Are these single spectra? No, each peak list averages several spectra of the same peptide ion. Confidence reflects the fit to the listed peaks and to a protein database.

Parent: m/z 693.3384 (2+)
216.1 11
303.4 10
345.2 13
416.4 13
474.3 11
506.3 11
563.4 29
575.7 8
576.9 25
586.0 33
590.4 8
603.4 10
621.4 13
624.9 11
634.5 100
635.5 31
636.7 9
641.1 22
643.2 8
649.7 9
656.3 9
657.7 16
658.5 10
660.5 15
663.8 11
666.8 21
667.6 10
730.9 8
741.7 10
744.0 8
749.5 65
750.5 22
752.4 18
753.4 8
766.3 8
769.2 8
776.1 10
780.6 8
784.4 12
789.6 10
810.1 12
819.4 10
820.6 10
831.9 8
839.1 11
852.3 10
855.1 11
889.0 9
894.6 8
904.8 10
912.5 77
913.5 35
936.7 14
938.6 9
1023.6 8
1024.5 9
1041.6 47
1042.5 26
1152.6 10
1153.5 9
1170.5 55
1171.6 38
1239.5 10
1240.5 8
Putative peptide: SQEEYDAFIRK
How sure: 99%
Alternative assignments: none close
Modifications: none | Explained intensity: 61% | Backbone bonds with an ion: 9 of 10 | Protein: Probable 5-methyltetrahydropteroyltriglutamate--homocysteine methyltransferase (met26, Q9UT19) | Protein's organism: Schizosaccharomyces pombe
Peaks accounted for: [(216.1, "b2"), (303.4, "y2"), (345.2, "b3"), (416.4, "y3"), (474.3, "b4"), (563.4, "y4"), (586.0, "y9^2"), (634.5, "y5"), (635.5, "y5+i"), (749.5, "y6"), (750.5, "y6+i"), (752.4, "b6"), (753.4, "b6+i"), (894.6, "y7-H2O"), (912.5, "y7"), (913.5, "y7+i"), (1023.6, "y8-H2O"), (1041.6, "y8"), (1042.5, "y8+i"), (1152.6, "y9-H2O"), (1170.5, "y9"), (1171.6, "y9+i"), (1239.5, "b10"), (1240.5, "b10+i")]

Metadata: Sample origin: Schizosaccharomyces pombe. Method used for fragmentation: CID. Fragment tolerance: 0.5 m/z.